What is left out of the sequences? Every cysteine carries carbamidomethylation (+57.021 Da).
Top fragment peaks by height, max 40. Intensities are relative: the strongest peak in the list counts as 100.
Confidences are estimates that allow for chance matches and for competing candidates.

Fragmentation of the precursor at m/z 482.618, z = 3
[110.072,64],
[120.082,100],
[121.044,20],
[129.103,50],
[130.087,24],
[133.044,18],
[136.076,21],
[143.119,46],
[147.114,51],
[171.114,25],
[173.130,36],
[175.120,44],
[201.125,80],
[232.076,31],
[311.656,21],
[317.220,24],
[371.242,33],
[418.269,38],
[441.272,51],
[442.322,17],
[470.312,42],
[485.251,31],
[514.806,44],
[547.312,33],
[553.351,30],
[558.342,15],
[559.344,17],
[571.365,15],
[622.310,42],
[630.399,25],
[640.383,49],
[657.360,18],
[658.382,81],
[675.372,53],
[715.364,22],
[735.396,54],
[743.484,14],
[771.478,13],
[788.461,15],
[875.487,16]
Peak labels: 201.125 y4-NH3²⁺ | 675.372 y6 | 147.114 y1 | 129.103 y1-H2O | 640.383 b6-H2O | 143.119 int GL-CO | 470.312 b4 | 418.269 y4 | 547.312 y5 | 371.242 b3 | 553.351 b5-H2O | 171.114 int GL | 130.087 y1-NH3 | 317.220 y3 | 657.360 y6-H2O | 875.487 y8 | 571.365 b5 | 788.461 y7 | 743.484 a7 | 771.478 b7
Best hit: RLTVTSLQETGLK, 99%
Elemental formula: C62H112N18O21 | Monoisotopic mass: 1444.8249 Da | Cleavages seen: 9 of 12 | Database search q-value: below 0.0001 | From protein: Filamin-C (FLNC, Q14315) | Residues: 2410-2422 | Precursor neutral mass: 1444.832 Da

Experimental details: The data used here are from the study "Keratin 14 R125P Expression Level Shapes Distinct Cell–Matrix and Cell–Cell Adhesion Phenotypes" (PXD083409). This one is from Homo sapiens. Recorded for this sample: material: integrin adhesion complexes from keratinocytes; time: 72 h culture; extract: DTBP-crosslinked integrin adhesion complex isolation, in-gel trypsin digestion. Peptides were produced with trypsin as the protease. The data come from Q Exactive HF.